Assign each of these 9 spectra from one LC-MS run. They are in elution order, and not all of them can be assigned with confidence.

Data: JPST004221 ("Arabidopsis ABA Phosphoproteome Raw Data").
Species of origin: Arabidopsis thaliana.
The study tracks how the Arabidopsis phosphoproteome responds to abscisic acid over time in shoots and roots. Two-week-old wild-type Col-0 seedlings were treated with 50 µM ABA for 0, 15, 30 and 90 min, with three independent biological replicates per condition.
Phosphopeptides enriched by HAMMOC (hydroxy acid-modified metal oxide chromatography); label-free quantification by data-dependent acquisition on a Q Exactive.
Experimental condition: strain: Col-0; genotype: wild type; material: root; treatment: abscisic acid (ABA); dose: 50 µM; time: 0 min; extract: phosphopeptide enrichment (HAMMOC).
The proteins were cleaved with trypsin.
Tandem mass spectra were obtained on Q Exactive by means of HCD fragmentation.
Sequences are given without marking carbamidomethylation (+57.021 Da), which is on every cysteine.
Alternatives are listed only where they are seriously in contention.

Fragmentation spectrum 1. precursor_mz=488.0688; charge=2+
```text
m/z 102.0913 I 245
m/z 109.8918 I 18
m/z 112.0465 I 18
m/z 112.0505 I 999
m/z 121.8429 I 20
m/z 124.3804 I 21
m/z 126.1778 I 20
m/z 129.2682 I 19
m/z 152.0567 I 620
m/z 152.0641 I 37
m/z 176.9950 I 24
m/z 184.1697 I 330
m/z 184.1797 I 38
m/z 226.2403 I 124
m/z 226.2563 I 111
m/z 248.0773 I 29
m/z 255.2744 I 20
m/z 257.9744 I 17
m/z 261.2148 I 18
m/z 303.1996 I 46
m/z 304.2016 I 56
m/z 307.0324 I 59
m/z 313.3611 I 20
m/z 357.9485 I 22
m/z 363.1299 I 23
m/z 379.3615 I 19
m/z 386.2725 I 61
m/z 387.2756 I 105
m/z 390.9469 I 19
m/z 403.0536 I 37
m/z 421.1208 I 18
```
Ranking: unknown
Precursor neutral mass: 974.123 Da

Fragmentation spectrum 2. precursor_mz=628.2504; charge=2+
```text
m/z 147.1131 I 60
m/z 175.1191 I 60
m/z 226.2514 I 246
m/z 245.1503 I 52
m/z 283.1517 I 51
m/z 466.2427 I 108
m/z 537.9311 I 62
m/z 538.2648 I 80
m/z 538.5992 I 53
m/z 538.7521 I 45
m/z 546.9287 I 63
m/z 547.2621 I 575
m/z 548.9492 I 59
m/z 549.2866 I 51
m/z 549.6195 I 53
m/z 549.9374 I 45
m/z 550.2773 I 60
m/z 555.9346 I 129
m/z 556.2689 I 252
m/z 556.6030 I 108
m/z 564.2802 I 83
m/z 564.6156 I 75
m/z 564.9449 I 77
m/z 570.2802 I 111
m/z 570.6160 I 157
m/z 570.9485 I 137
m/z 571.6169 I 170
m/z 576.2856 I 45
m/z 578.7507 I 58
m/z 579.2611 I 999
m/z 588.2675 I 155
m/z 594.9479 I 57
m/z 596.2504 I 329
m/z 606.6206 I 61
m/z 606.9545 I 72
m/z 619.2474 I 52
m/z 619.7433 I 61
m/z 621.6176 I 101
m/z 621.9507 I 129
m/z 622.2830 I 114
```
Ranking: {"RGS[Phospho]M[Oxidation]FDGSFR": "60%"}
Precursor neutral mass: 1254.486 Da
Fragment matches: 175.1191: y1, 283.1517: b3-H3PO4, 466.2427: y4, 579.2611: prec-H3PO4 2+, 596.2504: prec-CH4SO 2+, 619.2474: prec-H2O 2+, 619.7433: prec-NH3 2+

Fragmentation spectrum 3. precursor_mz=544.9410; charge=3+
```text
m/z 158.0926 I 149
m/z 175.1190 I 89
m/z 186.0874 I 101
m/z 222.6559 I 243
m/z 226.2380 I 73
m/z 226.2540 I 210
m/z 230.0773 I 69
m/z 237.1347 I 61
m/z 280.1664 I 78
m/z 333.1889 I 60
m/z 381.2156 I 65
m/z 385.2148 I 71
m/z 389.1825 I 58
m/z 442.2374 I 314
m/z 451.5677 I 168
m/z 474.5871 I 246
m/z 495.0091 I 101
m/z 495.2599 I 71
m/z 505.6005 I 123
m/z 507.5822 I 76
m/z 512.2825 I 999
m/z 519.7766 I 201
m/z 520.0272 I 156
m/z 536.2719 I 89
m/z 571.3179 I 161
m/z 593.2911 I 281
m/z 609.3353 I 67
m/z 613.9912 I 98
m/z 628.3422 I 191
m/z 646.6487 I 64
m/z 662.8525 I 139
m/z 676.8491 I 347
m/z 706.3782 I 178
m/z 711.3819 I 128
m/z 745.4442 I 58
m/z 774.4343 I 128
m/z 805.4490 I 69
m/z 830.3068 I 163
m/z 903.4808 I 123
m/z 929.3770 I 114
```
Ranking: {"LPS[Phospho]NPKEVEDLRR": "95%"}
Modifications: phosphorylation on S3
Elemental formula: C66H114N21O25P
Intensity explained: 35%
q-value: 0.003
Precursor neutral mass: 1631.801 Da
Fragment matches: 158.0926: y1-NH3, 175.1190: y1, 222.6559: y3 2+, 280.1664: y4 2+, 512.2825: prec-H3PO4 3+, 571.3179: y9 2+, 628.3422: y10 2+, 662.8525: y11-H3PO4 2+, 711.3819: y12-H3PO4 2+

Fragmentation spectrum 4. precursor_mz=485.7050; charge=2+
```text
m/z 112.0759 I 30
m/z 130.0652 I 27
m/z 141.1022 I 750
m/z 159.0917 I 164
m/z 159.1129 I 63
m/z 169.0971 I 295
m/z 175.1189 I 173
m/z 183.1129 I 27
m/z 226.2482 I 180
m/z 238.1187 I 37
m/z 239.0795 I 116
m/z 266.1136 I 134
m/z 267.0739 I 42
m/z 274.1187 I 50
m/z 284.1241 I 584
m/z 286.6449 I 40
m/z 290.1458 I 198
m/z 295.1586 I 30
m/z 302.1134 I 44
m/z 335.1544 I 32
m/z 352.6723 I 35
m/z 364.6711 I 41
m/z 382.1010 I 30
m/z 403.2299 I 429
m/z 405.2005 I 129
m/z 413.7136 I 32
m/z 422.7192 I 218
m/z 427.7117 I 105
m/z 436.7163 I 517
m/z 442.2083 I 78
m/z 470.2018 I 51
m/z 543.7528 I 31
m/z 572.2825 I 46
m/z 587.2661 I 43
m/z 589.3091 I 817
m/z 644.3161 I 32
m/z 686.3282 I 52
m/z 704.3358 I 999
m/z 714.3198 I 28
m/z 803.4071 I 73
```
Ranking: {"S[Phospho]VDWLDR": "98%"}
Modifications: phosphorylation on S1
Elemental formula: C39H60N11O16P
Intensity explained: 70%
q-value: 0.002
Precursor neutral mass: 969.395 Da
Fragment matches: 159.0917: immonium W, 169.0971: b2-H3PO4, 175.1189: y1, 239.0795: a2, 267.0739: b2, 274.1187: internal DW-CO, 284.1241: b3-H3PO4, 286.6449: y4-NH3 2+, 290.1458: y2, 295.1586: y4 2+, 302.1134: internal DW, 352.6723: y5 2+, 382.1010: b3, 403.2299: y3, 436.7163: prec-H3PO4 2+, 470.2018: b4-H3PO4, 572.2825: y4-NH3, 589.3091: y4, 686.3282: y5-H2O, 704.3358: y5, 803.4071: y6

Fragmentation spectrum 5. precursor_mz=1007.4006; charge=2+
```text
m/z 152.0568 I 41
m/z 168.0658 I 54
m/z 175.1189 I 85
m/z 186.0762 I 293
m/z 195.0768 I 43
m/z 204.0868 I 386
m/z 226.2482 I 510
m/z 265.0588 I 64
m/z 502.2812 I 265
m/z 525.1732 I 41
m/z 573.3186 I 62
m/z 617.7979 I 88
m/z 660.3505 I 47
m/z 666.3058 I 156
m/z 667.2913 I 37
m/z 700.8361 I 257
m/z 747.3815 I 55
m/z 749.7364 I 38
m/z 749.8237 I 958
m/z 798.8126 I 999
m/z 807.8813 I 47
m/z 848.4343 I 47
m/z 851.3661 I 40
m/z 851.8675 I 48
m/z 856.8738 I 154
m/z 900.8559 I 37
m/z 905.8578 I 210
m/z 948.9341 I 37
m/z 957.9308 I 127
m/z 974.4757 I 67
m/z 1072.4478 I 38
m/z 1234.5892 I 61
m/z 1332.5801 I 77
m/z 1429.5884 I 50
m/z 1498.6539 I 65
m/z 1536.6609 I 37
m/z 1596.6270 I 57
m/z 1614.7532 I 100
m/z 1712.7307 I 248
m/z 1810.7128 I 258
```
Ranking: unknown
Precursor neutral mass: 2012.787 Da

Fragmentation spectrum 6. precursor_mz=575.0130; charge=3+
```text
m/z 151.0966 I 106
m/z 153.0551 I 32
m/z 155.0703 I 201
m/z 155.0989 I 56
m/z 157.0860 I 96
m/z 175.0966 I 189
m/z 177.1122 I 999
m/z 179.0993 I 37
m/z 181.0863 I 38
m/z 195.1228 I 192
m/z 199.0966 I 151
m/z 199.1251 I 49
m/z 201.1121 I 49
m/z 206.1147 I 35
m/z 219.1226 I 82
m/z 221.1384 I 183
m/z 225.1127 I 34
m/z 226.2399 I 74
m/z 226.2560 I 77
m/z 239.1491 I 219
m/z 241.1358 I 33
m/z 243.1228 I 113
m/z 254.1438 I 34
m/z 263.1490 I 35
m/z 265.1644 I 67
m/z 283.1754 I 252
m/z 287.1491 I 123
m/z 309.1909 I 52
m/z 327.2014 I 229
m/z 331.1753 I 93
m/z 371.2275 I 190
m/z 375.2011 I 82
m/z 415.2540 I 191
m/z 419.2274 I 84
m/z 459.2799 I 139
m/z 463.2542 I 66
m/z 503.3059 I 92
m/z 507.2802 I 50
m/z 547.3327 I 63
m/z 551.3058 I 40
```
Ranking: no confident match
Precursor neutral mass: 1722.017 Da

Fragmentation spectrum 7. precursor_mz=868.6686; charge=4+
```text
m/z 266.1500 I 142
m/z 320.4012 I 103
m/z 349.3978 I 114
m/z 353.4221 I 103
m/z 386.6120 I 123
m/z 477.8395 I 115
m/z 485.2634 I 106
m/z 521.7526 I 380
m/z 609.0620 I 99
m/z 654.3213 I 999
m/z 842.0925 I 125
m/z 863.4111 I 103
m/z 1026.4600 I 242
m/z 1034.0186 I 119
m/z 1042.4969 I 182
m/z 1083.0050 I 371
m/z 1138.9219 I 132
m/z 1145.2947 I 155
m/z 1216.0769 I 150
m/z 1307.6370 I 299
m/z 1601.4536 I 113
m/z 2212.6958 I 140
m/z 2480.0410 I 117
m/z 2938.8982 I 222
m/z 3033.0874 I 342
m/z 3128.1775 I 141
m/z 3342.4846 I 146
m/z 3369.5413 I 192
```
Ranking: unknown
Precursor neutral mass: 3470.645 Da

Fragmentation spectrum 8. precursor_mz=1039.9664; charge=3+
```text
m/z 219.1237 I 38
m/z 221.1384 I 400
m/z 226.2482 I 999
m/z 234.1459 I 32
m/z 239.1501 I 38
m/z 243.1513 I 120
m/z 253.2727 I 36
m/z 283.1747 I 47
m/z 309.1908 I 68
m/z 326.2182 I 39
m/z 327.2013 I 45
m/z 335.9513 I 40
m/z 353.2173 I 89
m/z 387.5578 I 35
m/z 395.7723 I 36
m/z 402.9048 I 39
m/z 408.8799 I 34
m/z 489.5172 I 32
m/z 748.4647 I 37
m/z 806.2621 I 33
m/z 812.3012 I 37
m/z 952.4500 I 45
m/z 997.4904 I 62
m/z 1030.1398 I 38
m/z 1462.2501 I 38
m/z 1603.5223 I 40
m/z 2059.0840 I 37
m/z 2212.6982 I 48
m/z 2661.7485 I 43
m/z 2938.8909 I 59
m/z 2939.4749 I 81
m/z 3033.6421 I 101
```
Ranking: not identified
Precursor neutral mass: 3116.877 Da

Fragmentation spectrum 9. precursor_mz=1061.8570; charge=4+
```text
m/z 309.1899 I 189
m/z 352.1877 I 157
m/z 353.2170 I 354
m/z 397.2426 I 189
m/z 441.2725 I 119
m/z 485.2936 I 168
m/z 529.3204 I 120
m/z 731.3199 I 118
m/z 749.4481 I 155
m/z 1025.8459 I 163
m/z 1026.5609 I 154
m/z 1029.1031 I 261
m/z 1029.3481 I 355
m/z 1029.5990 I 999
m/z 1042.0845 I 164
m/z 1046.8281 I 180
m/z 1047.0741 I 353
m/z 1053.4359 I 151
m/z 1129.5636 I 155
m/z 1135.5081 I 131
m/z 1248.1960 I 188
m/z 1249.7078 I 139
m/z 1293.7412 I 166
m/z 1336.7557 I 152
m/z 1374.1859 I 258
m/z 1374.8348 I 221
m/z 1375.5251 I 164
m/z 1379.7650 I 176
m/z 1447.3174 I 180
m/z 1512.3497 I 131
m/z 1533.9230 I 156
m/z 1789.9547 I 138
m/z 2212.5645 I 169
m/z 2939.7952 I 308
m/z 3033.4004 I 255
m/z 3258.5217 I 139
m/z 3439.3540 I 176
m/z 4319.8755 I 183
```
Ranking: not identified
Precursor neutral mass: 4243.399 Da